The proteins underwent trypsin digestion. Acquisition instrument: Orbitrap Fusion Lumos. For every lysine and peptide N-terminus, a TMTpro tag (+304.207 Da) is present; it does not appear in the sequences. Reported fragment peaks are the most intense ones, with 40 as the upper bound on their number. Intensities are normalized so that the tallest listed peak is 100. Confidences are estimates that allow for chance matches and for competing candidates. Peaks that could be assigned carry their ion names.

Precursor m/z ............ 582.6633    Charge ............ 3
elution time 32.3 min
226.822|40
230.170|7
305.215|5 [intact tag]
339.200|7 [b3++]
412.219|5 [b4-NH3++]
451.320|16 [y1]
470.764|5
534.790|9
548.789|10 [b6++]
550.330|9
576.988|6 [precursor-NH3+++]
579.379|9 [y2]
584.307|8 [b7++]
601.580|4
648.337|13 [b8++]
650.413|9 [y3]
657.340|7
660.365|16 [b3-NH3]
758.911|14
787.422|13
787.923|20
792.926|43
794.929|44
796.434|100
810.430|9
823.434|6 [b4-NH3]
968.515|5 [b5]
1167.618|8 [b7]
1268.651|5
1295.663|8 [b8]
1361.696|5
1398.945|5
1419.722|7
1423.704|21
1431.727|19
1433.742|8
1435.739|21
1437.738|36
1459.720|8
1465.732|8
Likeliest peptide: TRDYQQAQK 0.98
Modified residues: only the fixed ones | Elemental formula: C63[13C]14H126N18[15N]4O23 | Intensity explained: 22% | Bond coverage: 5 of 8 | Measured neutral mass: 1744.968 Da | Residues whose order the peaks leave open: T1-D3, Y4-Q5